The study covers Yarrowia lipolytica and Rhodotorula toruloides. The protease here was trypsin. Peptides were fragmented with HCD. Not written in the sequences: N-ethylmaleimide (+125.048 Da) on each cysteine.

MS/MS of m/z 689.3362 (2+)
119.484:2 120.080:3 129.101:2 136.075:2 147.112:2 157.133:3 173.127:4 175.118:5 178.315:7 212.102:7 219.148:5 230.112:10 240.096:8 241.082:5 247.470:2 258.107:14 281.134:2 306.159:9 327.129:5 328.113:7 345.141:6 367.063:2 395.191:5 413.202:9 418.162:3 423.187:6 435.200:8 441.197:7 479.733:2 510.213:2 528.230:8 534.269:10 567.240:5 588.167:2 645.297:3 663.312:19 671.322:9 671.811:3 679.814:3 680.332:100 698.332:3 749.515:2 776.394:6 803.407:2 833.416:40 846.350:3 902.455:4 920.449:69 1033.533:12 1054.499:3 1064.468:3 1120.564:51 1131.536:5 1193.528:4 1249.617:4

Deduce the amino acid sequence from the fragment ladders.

The neutral mass is 1376.658 Da for the 2+ precursor at m/z 689.3362.

Reading from the C-terminal end, the y series starts at water plus a proton (19.018):
y1 175.118: +156.100 = R
y2 306.159: +131.041 = M
y3 435.200: +129.041 = E
y4 534.269: +99.069 = V
y5 663.312: +129.043 = E
y6 776.394: +113.082 = L/I
y7 833.416: +57.022 = G
y8 920.449: +87.033 = S
y9 1033.533: +113.084 = L/I
y10 1120.564: +87.031 = S
y11 1249.617: +129.053 = E
Beyond the last y ion, up to the whole peptide (MH+): 128.05 = Q

The b ladder begins at 1.007 (a proton) and is read from the N-terminus:
b2 258.107: +257.100 = a mass that would fit A + W, or E + Q
b3 345.141: +87.034 = S

Sequence matched: QESLSGLEVEMR (theoretical mass 1376.661 Da). Caveat: nothing in these steps tells L from I.

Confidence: confident
Fragment matches: y1 at 175.118, a2 at 230.112, b2-18 at 240.096, b2-17 at 241.082, b2 at 258.107, y2 at 306.159, b3-18 at 327.129, b3-17 at 328.113, b3 at 345.141, y3 at 435.200, b4-17 at 441.197, b5-17 at 528.230, y4 at 534.269, y5-18 at 645.297, y5 at 663.312, p-18^2+ at 680.332, b7-17 at 698.332, y6 at 776.394, y7 at 833.416, y8 at 920.449, y9 at 1033.533, b10-18 at 1054.499, y10 at 1120.564, y11 at 1249.617